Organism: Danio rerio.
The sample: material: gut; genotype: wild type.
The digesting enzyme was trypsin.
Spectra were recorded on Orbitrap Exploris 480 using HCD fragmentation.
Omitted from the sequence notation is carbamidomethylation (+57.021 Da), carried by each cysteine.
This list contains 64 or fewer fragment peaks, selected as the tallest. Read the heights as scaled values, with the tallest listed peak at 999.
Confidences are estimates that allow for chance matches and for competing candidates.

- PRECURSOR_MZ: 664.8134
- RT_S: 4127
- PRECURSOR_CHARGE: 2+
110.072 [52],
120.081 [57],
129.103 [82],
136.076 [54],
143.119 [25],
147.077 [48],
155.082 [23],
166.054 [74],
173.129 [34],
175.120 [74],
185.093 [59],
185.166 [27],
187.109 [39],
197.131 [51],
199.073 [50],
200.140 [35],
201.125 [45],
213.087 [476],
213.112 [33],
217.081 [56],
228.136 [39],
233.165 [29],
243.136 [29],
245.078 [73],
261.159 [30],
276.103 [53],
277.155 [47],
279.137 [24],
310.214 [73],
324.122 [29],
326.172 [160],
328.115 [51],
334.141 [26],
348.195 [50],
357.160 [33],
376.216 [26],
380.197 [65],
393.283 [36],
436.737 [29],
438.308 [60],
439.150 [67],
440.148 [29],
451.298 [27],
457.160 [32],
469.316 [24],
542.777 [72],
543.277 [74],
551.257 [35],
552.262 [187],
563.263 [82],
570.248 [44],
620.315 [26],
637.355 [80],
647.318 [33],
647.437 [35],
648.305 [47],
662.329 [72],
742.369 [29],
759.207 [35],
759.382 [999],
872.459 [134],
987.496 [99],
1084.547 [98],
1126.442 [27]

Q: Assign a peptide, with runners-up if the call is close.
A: EDPDLPVCVER (99%)

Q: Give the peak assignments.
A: y1 at 175.120; y4 at 563.263; y5 at 662.329; y6 at 759.382; y6^2+ at 380.197; y7 at 872.459; y7^2+ at 436.737; y8 at 987.496; y9 at 1084.547; y9^2+ at 542.777; b2 at 245.078; b4 at 457.160; b5 at 570.248; y6-NH3 at 742.369; b3-H2O at 324.122; b4-H2O at 439.150; a2 at 217.081; internal-DP-CO at 185.093; internal-PV at 197.131; internal-DP at 213.087; internal-LPV at 310.214; internal-PDL at 326.172; internal-DPD at 328.115; internal-PVC at 357.160; y9^2+ M+1 at 543.277